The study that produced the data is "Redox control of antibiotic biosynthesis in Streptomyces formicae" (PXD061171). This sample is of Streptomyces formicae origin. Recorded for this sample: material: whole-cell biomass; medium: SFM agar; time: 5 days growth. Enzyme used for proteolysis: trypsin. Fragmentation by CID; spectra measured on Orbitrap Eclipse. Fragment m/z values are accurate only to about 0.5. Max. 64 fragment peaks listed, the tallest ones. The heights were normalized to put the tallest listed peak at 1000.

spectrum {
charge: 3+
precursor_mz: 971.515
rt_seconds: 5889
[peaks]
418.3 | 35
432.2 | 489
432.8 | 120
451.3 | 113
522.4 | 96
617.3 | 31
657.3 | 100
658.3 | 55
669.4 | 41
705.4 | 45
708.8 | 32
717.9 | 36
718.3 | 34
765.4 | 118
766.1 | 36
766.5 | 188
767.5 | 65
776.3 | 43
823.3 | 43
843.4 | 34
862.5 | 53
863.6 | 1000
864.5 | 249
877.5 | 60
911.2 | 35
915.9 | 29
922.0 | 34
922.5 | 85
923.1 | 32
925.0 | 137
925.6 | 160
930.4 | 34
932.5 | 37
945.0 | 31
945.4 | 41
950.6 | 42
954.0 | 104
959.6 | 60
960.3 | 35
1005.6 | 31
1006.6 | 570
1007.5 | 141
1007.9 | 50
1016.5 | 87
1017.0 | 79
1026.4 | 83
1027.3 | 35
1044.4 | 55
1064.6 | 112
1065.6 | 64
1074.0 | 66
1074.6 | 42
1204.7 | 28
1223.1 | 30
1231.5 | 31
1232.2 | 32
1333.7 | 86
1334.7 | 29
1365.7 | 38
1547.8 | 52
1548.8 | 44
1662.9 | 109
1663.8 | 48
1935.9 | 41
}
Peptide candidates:
- [+304.2071]-LTWATEPTETLDWSNPPFAK[+304.2071] (prob. 0.99)
Modifications: a TMTpro tag on the N-terminus and a TMTpro tag on K20
Formula: C123[13C]14H204N26[15N]4O39
Matched intensity: 73%
Bonds covered: 16 of 19
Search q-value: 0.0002
Precursor neutral mass: 2911.523 Da
Residues the ladder does not order: T2-W3, A4-T5, P7-T8
Peak assignments:
ion	m/z
b1	418.3
y5²⁺	432.2
y1	451.3
y2	522.4
y3	669.4
b3	705.4
b10²⁺	717.9
b11-H2O²⁺	765.4
y4	766.5
y4 isotope	767.5
y5	863.6
y5 isotope	864.5
b5	877.5
b13²⁺	925.0
y14-H2O²⁺	945.0
y14²⁺	954.0
b6	1006.6
b6 isotope	1007.5
b15-H2O²⁺	1016.5
y7	1064.6
y7 isotope	1065.6
b16²⁺	1074.0
b8	1204.7
b19²⁺	1231.5
b9	1333.7
b9 isotope	1334.7
y9	1365.7
b11	1547.8
b11 isotope	1548.8
b12	1662.9
b12 isotope	1663.8
b14	1935.9